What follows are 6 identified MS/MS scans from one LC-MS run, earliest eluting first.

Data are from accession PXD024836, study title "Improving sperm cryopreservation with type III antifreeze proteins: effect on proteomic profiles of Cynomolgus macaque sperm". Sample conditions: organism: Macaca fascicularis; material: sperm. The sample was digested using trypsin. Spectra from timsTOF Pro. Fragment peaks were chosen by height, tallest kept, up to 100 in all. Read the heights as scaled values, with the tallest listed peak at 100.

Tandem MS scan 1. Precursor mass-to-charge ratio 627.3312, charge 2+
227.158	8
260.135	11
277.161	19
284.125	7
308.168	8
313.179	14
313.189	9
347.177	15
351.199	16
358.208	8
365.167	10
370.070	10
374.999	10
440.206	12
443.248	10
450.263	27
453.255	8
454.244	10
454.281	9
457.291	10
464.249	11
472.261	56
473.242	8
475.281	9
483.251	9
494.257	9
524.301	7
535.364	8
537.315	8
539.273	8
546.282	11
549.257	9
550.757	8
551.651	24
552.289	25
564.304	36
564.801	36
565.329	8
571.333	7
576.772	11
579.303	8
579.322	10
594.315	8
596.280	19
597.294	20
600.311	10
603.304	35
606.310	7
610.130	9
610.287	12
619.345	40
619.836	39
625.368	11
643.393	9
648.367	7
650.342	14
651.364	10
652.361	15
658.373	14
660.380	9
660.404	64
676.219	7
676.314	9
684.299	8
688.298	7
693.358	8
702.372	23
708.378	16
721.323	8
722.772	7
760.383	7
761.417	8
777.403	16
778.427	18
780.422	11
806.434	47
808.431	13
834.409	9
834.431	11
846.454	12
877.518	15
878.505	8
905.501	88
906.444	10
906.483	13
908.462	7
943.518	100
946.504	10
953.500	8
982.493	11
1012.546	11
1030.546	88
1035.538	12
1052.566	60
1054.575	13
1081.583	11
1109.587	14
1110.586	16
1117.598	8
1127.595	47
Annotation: 603.304 -> y7 | 552.289 -> b5 | 702.372 -> y8 | 708.378 -> b7 | 906.483 -> b9 | 546.282 -> y6 | 946.504 -> y10 | 651.364 -> b6 | 473.242 -> b10-H2O²⁺ | 308.168 -> b3
Leading candidate: HGLMLVGPTGSGK - high, 90%
Modifications: none; Theoretical neutral mass: 1252.6598 Da; Matched intensity: 9%; Precursor neutral mass: 1252.648 Da

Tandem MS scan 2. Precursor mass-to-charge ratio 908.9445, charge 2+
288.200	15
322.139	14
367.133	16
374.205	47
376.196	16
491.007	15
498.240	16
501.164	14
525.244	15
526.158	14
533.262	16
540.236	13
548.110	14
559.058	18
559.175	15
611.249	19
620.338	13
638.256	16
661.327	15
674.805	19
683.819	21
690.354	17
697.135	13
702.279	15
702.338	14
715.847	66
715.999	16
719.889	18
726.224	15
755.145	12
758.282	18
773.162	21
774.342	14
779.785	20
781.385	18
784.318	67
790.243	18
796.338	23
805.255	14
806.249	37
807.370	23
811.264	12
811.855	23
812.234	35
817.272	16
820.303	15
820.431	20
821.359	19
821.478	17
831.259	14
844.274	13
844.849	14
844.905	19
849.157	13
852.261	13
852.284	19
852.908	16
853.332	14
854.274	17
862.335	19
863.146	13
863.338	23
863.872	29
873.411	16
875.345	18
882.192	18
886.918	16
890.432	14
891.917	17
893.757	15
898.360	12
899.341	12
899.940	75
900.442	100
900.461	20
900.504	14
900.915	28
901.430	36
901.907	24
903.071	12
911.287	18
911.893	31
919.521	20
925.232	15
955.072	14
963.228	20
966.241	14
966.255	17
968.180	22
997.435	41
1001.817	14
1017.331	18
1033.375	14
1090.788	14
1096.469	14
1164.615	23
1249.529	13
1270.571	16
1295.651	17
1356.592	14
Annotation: 900.442 -> precursor-NH3²⁺ | 899.940 -> precursor-H2O²⁺ | 784.318 -> b6 | 715.847 -> y12²⁺ | 374.205 -> y3 | 997.435 -> b8 | 1164.615 -> y10 | 919.521 -> y8 | 690.354 -> y6-NH3 | 898.360 -> b7
Leading candidate: EKEHEMNVLYGIAQR - high, 90%
Modifications: none; Theoretical neutral mass: 1815.8938 Da; Matched intensity: 23%; Precursor neutral mass: 1815.874 Da

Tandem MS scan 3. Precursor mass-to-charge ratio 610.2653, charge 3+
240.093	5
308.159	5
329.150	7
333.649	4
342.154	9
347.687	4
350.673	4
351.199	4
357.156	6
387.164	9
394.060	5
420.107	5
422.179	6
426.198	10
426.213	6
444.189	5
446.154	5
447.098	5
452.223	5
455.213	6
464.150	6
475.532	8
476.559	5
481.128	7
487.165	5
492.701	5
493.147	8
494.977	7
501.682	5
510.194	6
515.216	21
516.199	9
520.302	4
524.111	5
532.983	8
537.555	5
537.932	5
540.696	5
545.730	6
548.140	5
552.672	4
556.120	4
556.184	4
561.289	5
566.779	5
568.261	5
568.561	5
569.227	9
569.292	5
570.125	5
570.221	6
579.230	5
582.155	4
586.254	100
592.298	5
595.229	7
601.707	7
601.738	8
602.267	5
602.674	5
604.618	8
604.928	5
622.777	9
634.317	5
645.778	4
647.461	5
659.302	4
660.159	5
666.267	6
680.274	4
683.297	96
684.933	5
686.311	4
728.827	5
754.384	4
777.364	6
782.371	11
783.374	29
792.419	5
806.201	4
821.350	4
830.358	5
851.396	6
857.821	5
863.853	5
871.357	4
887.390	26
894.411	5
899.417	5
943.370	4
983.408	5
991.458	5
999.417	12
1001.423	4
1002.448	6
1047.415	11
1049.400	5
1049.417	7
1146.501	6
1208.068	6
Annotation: 586.254 -> b5 | 683.297 -> y5 | 887.390 -> y7 | 515.216 -> b4 | 999.417 -> b9 | 782.371 -> b7 | 1047.415 -> y8 | 342.154 -> y5²⁺ | 387.164 -> b3 | 569.227 -> b5-NH3 | 357.156 -> int. PVC[+57.0215] | 426.213 -> y3 | 666.267 -> y5-NH3 | 1146.501 -> b10 | 444.189 -> y7²⁺ | 568.261 -> b5-H2O | 240.093 -> b2 | 830.358 -> y6
Leading candidate: [-17.0265]-QQFQAPVC[+57.0215]GFPC[+57.0215]NHR - very high, 99%
Modifications: cyclisation to pyroglutamate on the N-terminus, carbamidomethylation on C8 and carbamidomethylation on C12; Theoretical neutral mass: 1827.7933 Da; Matched intensity: 43%; Precursor neutral mass: 1827.774 Da

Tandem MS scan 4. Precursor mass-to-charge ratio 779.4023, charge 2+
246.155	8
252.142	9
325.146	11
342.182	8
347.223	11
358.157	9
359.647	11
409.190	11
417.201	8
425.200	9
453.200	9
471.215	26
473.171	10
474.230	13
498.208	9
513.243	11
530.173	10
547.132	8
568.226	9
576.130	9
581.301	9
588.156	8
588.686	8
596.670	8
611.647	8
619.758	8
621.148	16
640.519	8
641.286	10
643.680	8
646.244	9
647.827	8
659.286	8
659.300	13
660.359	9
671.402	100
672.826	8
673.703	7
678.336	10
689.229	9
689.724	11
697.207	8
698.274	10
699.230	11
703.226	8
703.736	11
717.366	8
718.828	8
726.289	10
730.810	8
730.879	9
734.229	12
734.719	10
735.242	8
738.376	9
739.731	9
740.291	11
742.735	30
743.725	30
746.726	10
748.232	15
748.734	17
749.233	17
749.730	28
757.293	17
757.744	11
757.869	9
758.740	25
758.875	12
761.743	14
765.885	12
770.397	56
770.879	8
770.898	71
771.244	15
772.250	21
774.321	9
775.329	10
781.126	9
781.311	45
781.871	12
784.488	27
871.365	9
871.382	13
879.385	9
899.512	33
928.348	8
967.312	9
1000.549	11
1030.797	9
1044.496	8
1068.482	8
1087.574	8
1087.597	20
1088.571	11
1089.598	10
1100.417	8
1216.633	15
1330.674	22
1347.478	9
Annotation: 671.402 -> y6 | 770.898 -> precursor-NH3²⁺ | 770.397 -> precursor-H2O²⁺ | 899.512 -> y8 | 784.488 -> y7 | 471.215 -> b4 | 1330.674 -> y12 | 1087.597 -> y10 | 757.293 -> b7-NH3 | 1216.633 -> y11 | 659.300 -> b6 | 1000.549 -> y9 | 347.223 -> y3 | 325.146 -> b3-NH3 | 641.286 -> b6-H2O | 774.321 -> b7 | 453.200 -> b4-H2O
Leading candidate: QVNESTDIPNITVK - very high, 99%
Modifications: none; Theoretical neutral mass: 1556.8046 Da; Matched intensity: 33%; Precursor neutral mass: 1556.790 Da

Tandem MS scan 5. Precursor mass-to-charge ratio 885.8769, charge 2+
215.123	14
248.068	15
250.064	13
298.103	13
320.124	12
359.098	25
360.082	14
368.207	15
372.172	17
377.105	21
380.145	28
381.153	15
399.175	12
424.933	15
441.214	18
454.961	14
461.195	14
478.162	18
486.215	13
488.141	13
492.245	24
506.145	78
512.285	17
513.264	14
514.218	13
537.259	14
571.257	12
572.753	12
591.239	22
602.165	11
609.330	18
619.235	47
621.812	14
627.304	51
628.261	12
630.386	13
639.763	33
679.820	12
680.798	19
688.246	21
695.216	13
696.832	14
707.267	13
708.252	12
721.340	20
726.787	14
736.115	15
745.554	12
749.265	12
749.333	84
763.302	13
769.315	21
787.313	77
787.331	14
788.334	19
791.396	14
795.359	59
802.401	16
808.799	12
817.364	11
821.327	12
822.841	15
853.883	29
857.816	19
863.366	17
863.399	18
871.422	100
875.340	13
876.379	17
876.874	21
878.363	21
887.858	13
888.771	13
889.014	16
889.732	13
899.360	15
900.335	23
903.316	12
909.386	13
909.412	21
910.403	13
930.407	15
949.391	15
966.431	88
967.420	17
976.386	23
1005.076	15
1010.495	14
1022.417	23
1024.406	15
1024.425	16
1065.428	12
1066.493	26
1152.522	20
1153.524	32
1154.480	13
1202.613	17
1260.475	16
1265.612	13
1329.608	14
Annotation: 966.431 -> y9 | 506.145 -> b4 | 795.359 -> y7 | 619.235 -> b5 | 853.883 -> precursor-CH4SO²⁺ | 359.098 -> b3-H2O | 976.386 -> b9 | 591.239 -> a5 | 688.246 -> b6-H2O | 876.874 -> precursor-H2O²⁺ | 377.105 -> b3 | 909.412 -> y8 | 1152.522 -> y11 | 441.214 -> y3 | 248.068 -> b2 | 949.391 -> y9-NH3 | 787.331 -> b7-H2O | 488.141 -> b4-H2O | 1265.612 -> y12
Leading candidate: C[+57.0215]SEELSVGNPEGAFM[+15.9949]K - very high, 99%
Modifications: carbamidomethylation on C1 and oxidation on M15; Theoretical neutral mass: 1769.7600 Da; Matched intensity: 27%; Precursor neutral mass: 1769.739 Da

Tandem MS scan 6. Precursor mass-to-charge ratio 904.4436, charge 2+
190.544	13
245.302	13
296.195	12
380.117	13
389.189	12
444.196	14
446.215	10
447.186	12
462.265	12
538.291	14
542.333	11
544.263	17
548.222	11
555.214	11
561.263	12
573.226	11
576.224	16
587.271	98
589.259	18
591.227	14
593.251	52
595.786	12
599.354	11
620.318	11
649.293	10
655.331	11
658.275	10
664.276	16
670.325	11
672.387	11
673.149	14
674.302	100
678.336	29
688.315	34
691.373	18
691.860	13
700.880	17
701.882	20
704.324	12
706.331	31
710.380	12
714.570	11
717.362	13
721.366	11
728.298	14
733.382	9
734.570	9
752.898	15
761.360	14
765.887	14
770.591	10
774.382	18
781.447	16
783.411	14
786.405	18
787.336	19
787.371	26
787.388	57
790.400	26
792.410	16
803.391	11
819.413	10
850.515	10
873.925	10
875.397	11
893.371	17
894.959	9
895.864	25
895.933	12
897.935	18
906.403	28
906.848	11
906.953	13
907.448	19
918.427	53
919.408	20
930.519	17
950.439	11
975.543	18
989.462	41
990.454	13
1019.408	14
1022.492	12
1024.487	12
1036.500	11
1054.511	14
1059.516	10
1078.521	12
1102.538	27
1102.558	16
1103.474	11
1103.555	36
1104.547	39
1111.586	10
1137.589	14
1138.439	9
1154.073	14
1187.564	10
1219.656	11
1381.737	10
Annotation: 674.302 -> y6 | 587.271 -> y5 | 787.388 -> y7 | 918.427 -> y8 | 593.251 -> b5 | 989.462 -> y9 | 688.315 -> b6-H2O | 706.331 -> b6 | 678.336 -> a6 | 1102.558 -> y10 | 576.224 -> b5-NH3 | 895.933 -> precursor-NH3²⁺ | 819.413 -> b7
Leading candidate: VYTNDILAMLSPEGER - high, 90%
Modifications: none; Theoretical neutral mass: 1806.8822 Da; Matched intensity: 31%; Precursor neutral mass: 1806.873 Da
Probably mixed in: SMSSPTIMAIGAAELAMK/2 at m/z 904.94, with 704.324 -> b7 | 733.382 -> y7 | 790.400 -> y8 | 906.403 -> b9